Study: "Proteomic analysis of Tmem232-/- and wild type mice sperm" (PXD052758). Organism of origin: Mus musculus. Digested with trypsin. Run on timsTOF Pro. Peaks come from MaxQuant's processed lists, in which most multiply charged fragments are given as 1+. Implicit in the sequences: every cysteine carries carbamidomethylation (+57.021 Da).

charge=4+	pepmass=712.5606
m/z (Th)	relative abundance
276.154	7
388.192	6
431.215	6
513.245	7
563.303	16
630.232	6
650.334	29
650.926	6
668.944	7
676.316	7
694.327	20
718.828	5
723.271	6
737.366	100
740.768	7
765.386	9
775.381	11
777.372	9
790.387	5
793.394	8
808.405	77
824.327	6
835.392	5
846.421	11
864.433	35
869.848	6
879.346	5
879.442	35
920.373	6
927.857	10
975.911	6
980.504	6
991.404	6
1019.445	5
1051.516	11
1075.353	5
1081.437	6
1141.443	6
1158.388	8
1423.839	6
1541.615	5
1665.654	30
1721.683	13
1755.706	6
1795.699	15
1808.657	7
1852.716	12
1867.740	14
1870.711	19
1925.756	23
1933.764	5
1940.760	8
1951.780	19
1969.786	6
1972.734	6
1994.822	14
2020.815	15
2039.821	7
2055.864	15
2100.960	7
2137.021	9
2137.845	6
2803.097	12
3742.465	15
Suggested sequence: EKLCYVALDFENEM(ox)ATAASSSSLEK, carrying a calcium ion in place of two protons (+37.947 Da) at an undetermined site
Confidence: 90%
Observed mass: 2846.213 Da
Peak labels:
y2 276.15
b6-H2O++ 388.19
y9-H2O++ 431.22
b4-H2O 513.25
y5 563.30
y6 650.33
b5-H2O 676.32
b5 694.33
y7 737.37
b6-H2O 775.38
y8-H2O 790.39
b6 793.39
y8 808.41
b7-H2O 846.42
b7 864.43
y16-NH3++ 869.85
y9 879.44
b16-H2O++ 975.91
y10 980.50
y11 1051.52
y16 1755.71
y17-H2O 1852.72
b15 1867.74
y17 1870.71
b16-NH3 1951.78
b17 2039.82